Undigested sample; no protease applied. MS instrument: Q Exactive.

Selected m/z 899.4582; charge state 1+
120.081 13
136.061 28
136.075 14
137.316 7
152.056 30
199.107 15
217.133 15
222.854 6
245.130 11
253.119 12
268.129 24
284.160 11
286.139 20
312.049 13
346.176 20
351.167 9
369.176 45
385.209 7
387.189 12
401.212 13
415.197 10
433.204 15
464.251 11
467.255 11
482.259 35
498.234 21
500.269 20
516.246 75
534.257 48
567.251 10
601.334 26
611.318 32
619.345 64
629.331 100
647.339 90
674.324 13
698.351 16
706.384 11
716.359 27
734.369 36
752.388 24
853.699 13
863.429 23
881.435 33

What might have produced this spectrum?
1. FPTSTISF, 0.99

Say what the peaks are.
629.331 (b6-H2O), 647.339 (b6), 516.246 (b5-H2O), 619.345 (a6), 534.257 (b5), 734.369 (b7), 881.435 (precursor-H2O), 716.359 (b7-H2O), 268.129 (int. PTS-H2O), 752.388 (y7), 346.176 (b3), 500.269 (int. PTSTI), 286.139 (int. PTS), 199.107 (int. PT), 433.204 (b4), 217.133 (a2), 120.081 (imm. F), 387.189 (int. PTST), 253.119 (y2), 245.130 (b2), 467.255 (y4), 415.197 (b4-H2O)

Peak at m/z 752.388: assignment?
m/z 752.388 is y7: the last 7 residues (PTSTISF), charge 1+.